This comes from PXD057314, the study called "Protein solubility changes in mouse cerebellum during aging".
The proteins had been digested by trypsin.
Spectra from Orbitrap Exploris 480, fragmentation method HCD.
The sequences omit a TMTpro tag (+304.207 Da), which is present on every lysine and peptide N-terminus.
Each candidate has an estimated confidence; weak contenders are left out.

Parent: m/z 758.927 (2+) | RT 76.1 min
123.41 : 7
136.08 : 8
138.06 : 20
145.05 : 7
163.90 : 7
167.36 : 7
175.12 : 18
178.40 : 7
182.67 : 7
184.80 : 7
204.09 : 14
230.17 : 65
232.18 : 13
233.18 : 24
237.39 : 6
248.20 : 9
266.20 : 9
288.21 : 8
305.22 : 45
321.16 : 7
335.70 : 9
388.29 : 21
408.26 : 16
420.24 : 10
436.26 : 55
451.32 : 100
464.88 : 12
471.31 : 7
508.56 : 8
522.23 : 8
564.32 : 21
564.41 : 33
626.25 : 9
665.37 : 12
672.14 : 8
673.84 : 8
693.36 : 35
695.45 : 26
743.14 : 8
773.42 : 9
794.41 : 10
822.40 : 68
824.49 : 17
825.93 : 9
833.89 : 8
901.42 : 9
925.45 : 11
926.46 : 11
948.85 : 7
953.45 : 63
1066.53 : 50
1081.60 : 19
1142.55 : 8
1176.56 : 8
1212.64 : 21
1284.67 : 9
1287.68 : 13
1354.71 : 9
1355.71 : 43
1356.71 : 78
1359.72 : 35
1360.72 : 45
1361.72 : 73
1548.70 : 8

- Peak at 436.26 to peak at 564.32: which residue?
  The peaks are 128.06 apart, matching glutamine (Q) with residue mass 128.06.

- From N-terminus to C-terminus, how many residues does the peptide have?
  Length: 7 residues.

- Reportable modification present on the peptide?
  None to report.

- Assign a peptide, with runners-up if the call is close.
  MQEEMIK [confident]

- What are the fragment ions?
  {"whole tag": 305.22, "a1+": 408.26, "b1+": 436.26, "y1+": 451.32, "b2+": 564.32, "y2+": 564.41, "a3+": 665.37, "b3+": 693.36, "y3+": 695.45, "a4+": 794.41, "b4+": 822.40, "y4+": 824.49, "a5+": 925.45, "a5+ M+1": 926.46, "b5+": 953.45, "b6+": 1066.53, "y6+": 1081.60}

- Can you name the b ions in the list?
  b1, b2, b3, b4, b5 and b6.

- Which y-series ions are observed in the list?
  y1, y2, y3, y4 and y6.

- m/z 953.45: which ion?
  The ion at m/z 953.45 is b5+, corresponding to the first 5 residues (MQEEM), charge 1+.

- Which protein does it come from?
  Tyrosine-protein kinase Fer (Fer, P70451), residues 214 to 220.